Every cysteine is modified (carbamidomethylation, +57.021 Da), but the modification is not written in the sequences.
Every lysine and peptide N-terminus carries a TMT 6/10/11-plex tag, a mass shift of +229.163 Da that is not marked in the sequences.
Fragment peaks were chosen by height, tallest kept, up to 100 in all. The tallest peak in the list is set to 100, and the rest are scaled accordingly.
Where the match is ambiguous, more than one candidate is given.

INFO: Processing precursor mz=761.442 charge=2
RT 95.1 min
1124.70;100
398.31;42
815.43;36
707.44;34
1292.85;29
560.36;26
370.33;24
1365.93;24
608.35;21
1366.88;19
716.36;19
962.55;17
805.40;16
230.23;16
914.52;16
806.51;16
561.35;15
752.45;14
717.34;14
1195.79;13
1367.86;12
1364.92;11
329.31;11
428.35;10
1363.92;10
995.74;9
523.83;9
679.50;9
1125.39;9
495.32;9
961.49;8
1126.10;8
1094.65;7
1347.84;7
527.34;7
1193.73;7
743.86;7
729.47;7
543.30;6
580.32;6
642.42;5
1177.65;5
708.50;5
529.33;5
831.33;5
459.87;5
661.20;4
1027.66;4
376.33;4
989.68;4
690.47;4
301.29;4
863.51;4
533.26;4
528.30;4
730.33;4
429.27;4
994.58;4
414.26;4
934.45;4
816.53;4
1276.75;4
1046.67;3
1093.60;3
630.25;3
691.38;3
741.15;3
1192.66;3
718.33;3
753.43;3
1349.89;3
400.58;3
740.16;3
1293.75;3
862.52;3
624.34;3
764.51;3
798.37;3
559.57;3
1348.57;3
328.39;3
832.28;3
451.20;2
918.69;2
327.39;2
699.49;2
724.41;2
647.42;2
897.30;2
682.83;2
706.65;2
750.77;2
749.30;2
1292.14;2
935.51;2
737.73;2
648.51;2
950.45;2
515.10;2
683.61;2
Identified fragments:
y5	533.26
y9	815.43
y10	914.52
y11	1027.66
y12	1124.70
y13	1195.79
b2	398.31
b3	495.32
b4	608.35
b5	707.44
b6	764.51
b8	918.69
b9	989.68
b10	1046.67
b11	1177.65
b12	1276.75
b13	1347.84
y9-NH3	798.37
a2	370.33
a5	679.50
p-H2O^2+	752.45
b5 isotope	708.50
y9 isotope	816.53
Peptide call: PAPLVGPGAGMVAR
Chance of being right: 0.99
Alternative assignments: n/a
Modified residues: only the fixed ones
Formula: C65[13C]4H117N18[15N]O17S
Theoretical neutral mass: 1520.8700 Da
Cleavages seen: 12 of 13
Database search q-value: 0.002
Protein match: F5/8 type C domain-containing protein (PAPYR_3495, A0ABQ8UMP8)
Species: Paratrimastix pyriformis
Measured neutral mass: 1520.869 Da

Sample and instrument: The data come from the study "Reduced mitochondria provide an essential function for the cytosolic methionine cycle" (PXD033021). organism=Paratrimastix pyriformis. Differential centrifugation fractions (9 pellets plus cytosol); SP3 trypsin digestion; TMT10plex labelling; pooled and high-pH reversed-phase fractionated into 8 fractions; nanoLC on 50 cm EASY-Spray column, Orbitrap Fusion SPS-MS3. For digestion, trypsin was used. Fragmentation by CID; spectra measured on Orbitrap Fusion. Fragment masses are of low resolution, good to about 0.5 m/z.